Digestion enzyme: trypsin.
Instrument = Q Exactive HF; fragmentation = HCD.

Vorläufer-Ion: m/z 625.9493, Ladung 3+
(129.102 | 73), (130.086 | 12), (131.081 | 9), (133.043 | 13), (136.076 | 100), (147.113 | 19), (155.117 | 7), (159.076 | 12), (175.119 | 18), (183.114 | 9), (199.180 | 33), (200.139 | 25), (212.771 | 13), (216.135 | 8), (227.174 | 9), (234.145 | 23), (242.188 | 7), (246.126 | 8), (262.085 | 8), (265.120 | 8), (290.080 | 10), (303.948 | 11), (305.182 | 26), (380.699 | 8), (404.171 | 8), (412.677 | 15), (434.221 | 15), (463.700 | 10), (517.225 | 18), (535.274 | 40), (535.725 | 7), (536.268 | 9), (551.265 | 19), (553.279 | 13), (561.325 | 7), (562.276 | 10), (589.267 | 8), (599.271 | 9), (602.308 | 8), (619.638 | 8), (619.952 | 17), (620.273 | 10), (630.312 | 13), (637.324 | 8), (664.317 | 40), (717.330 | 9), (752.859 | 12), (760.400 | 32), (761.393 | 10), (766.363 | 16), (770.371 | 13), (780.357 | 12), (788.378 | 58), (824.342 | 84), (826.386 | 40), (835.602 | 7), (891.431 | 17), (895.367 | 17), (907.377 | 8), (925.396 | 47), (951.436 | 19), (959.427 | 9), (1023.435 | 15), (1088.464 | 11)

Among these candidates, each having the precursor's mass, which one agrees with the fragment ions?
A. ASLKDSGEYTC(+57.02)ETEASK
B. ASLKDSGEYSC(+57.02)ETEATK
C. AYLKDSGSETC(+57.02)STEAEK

Choice A (ASLKDSGEYTC(+57.02)ETEASK).

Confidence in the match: 99%
Peaks accounted for: 129.102 y1-H2O+, 130.086 y1-NH3+, 131.081 a2+, 133.043 Imm-C(cam), 136.076 Imm-Y, 147.113 y1+, 159.076 b2+, 216.135 y2-H2O+, 234.145 y2+, 242.188 int. LK, 262.085 int. TC(+57.02), 265.120 int. YT, 290.080 int. C(+57.02)E, 305.182 y3+, 404.171 y7-NH3++, 412.677 y7++, 434.221 y4+, 535.274 y5+, 535.725 y9-H2O++, 602.308 b6+, 619.952 precursor-H2O+++, 620.273 precursor-NH3+++, 664.317 y6+, 770.371 b8-H2O+, 788.378 b8+, 824.342 y7+, 907.377 y8-H2O+, 925.396 y8+, 951.436 b9+, 1088.464 y9+